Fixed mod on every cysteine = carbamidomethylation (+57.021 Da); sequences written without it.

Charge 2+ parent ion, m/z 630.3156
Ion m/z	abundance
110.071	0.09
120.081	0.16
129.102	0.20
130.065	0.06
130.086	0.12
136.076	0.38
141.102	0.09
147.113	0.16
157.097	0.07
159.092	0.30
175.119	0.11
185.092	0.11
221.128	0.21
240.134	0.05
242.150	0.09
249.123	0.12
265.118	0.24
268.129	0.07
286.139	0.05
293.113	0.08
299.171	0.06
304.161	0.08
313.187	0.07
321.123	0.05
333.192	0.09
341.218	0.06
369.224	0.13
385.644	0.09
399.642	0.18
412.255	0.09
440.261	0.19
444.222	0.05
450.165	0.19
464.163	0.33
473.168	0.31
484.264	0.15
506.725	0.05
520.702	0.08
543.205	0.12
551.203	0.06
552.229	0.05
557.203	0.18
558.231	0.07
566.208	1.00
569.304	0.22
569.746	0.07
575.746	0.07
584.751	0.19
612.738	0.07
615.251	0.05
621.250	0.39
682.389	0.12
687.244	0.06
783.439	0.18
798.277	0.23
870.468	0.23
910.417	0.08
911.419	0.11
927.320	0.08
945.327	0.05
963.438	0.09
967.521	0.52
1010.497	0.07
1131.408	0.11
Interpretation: YEPSTLEAPPR (99%)
Modified residues: none
Formula: C56H86N14O19
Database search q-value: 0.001
Taxon: Bos taurus
Neutral mass: 1258.617 Da
Cleavage: one end was not made by the enzyme
Stretches of unproven order: Y1-E2
Interpreted peaks:
immonium Y	136.076
y1	175.119
a2	265.118
int. PST-H2O	268.129
int. PST	286.139
b2	293.113
y3	369.224
y4	440.261
y9²⁺	484.264
y5	569.304
y6	682.389
y7	783.439
y8	870.468
y9	967.521

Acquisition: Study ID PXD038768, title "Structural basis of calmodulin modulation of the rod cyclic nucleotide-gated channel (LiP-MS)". This one is from Bos taurus. Limited proteolysis coupled to mass spectrometry (LiP-MS) was used to map structural changes in the rod cyclic nucleotide-gated channel when it binds calmodulin, directly in native bovine rod outer segment membranes. Membrane suspensions were incubated with increasing amounts of calmodulin (0-3 ug) and briefly digested with proteinase K (LiP), or mock-treated with water as trypsin-only controls, in quadruplicates. Protease for the digest: trypsin. Data were collected with HCD fragmentation on Orbitrap Exploris 480.